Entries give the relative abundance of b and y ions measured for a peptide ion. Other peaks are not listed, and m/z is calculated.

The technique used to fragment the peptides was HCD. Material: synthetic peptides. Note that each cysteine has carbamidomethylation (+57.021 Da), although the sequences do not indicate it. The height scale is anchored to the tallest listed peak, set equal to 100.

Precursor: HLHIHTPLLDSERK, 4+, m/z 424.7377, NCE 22
{147.113, 13} y1
{152.111, 10} y2^2
{251.150, 18} b2
{260.148, 90} y4^2
{303.214, 5} y2
{317.661, 13} y5^2
{319.680, 21} b5^2
{370.204, 41} b6^2
{374.203, 10} y6^2
{388.209, 13} b3
{393.221, 10} b10^3
{399.219, 18} y10^3
{432.257, 8} y3
{436.914, 8} y11^3
{475.272, 100} b8^2
{479.272, 64} y8^2
{482.600, 10} y12^3
{501.293, 13} b4
{517.279, 8} b13^3
{519.289, 31} y4
{520.295, 18} y13^3
{529.796, 38} y9^2
{531.814, 15} b9^2
{589.327, 54} b10^2
{598.325, 10} y10^2
{634.315, 46} y5
{638.352, 5} b5
{697.365, 5} b12^2
{739.400, 8} b6
{747.400, 13} y6

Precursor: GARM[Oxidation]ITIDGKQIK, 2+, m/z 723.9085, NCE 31
{147.113, 41} y1
{260.197, 53} y2
{285.167, 12} b3
{388.255, 29} y3
{573.372, 59} y5
{594.314, 100} b11^2
{646.334, 12} b6
{650.856, 71} b12^2
{688.399, 12} y6
{695.398, 12} y12^2
{759.418, 18} b7
{874.445, 82} b8
{902.531, 12} y8
{931.467, 24} b9
{1059.562, 53} b10
{1187.620, 18} b11

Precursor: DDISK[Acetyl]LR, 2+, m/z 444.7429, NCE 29
{175.119, 6} y1
{231.061, 16} b2
{273.174, 1} y4^2
{288.203, 8} y2
{329.716, 4} y5^2
{344.145, 2} b3
{458.309, 16} y3
{545.341, 100} y4
{658.425, 27} y5
{773.452, 1} y6

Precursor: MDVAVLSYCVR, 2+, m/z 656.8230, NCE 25
{175.119, 3} y1
{247.075, 26} b2
{274.187, 2} y2
{346.143, 33} b3
{417.180, 37} b4
{434.218, 7} y3
{448.737, 1} y7^2
{516.249, 22} b5
{533.789, 3} y9^2
{597.281, 18} y4
{629.333, 7} b6
{684.313, 62} y5
{716.365, 2} b7
{797.397, 100} y6
{896.466, 46} y7
{967.503, 39} y8
{1066.571, 8} y9
{1181.598, 6} y10

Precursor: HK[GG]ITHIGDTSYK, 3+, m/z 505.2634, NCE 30
{147.113, 42} y1
{310.176, 15} y2
{366.201, 67} b5^2
{380.204, 14} b2
{397.208, 6} y3
{422.743, 27} b6^2
{451.254, 8} b7^2
{460.727, 11} y8^2
{498.256, 23} y4
{508.767, 34} b8^2
{511.251, 7} y9^2
{559.291, 13} b9^2
{567.793, 10} y10^2
{602.807, 29} b10^2
{613.283, 5} y5
{670.304, 100} y6
{684.339, 7} b11^2
{688.862, 24} y11^2
{731.395, 30} b5
{783.388, 46} y7
{844.479, 9} b6
{920.447, 5} y8

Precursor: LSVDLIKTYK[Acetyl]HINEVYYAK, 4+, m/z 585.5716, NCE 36
{147.113, 100} y1
{201.123, 85} b2
{218.150, 67} y2
{381.213, 54} y3
{415.219, 49} b4
{528.303, 9} b5
{544.277, 49} y4
{568.790, 23} y9^2
{643.345, 12} y5
{735.375, 15} y11^2
{742.732, 9} y18^3
{772.388, 11} y6
{785.899, 34} y12^2
{849.946, 75} y13^2
{886.430, 68} y7
{906.488, 11} y14^2
{999.515, 44} y8
{1020.544, 15} y16^2
{1136.573, 28} y9
{1469.742, 11} y11

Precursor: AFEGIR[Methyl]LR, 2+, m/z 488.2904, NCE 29
{175.119, 49} y1
{219.113, 47} b2
{288.203, 14} y2
{314.716, 100} y5^2
{348.155, 5} b3
{379.238, 18} y6^2
{405.177, 7} b4
{452.772, 20} y7^2
{628.425, 9} y5
{688.378, 11} b6
{757.468, 13} y6
{801.462, 17} b7

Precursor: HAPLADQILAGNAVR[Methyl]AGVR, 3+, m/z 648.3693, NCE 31
{175.119, 1} y1
{209.103, 33} b2
{549.331, 1} y11^2
{669.902, 7} y13^2
{727.415, 3} y14^2
{762.934, 6} y15^2
{819.476, 3} y16^2
{868.002, 100} y17^2
{903.521, 9} y18^2